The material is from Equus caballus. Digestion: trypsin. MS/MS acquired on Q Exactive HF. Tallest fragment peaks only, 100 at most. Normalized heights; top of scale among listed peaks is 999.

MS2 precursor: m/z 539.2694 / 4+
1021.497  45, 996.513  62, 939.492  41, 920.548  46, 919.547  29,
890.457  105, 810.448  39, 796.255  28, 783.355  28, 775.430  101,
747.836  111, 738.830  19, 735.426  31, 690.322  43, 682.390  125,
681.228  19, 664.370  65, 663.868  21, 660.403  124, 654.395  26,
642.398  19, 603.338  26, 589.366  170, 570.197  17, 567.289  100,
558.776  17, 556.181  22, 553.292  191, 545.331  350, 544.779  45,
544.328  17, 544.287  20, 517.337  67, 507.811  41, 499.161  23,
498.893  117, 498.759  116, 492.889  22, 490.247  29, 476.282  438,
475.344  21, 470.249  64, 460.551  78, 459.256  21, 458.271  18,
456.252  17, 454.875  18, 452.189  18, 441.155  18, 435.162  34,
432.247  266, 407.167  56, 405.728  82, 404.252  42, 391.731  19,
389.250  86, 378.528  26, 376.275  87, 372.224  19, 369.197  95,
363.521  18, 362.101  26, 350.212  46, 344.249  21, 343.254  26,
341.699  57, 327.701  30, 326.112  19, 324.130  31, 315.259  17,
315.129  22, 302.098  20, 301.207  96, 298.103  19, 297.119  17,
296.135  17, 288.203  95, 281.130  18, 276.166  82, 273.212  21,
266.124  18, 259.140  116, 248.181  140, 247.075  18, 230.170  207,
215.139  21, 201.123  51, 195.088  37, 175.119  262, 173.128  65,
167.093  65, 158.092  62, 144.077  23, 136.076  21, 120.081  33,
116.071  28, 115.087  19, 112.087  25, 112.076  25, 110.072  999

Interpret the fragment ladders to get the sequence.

Precursor m/z = 539.2694, charge = 4+, neutral mass = 2153.048 Da.

In the y series, reading runs from the C-terminus and begins at water plus a proton (19.018):
y1 175.119: +156.101 = R
y2 276.166: +101.047 = T
y3 389.250: +113.084 = L/I
y4 476.282: +87.032 = S
y5 589.366: +113.084 = L/I
y6 660.403: +71.037 = A
y7 775.430: +115.027 = D
y8 890.457: +115.027 = D
y9 1021.497: +131.040 = M
Last y ion to MH+: 1132.56 = a stretch of undetermined residues

b ladder from the N-terminus, baseline proton = 1.007:
b1 301.207: +300.200 = A with the terminal +229.16
b2 432.247: +131.040 = M
b3 545.331: +113.084 = L/I
b4 682.390: +137.059 = H
b5 810.448: +128.058 = Q
b6 939.492: +129.044 = E
b7 996.513: +57.021 = G

The complement of y 1021.497 lies 137.05 from b 996.513: H

The peptide that matches is (tmt)-AMLHQEGHMDDALSLTR, with a calculated mass of 2153.056 Da. Note that the steps do not separate L from I.

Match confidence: 99%
Identified fragments:
mz,ion
110.07,imm H
476.28,y4
545.33,b3
432.25,b2
175.12,y1
230.17,tag ion
589.37,y5
682.39,b4
660.40,y6
498.89,b11^3+
498.76,b7^2+
259.14,y2-17
747.84,b11^2+
890.46,y8
775.43,y7
567.29,b8^2+
301.21,b1
389.25,y3
276.17,y2
405.73,b5^2+
460.55,b10^3+
517.34,a3
167.09,GH-28 internal
173.13,LS-28 internal
470.25,b6^2+
158.09,y1-17
996.51,b7
341.70,b4^2+
201.12,LS internal
1021.50,y9
690.32,b10^2+
404.25,a2
939.49,b6
810.45,b5
195.09,GH internal
324.13,EGH internal
490.25,b7-17^2+
783.36,b12^2+
378.53,b8^3+
362.10,MDD internal
654.40,a4
112.09,imm R-17
499.16,HMDD internal
315.13,QEG internal
459.26,y4-17
273.21,a1
215.14,LT internal
302.10,DDA internal
642.40,y6-18
372.22,y3-17
738.83,b11-18^2+
452.19,HQEG internal
247.08,MD internal
458.27,y4-18
441.16,GHMD internal
266.12,HQ internal
558.78,b8-17^2+
297.12,QEG-18 internal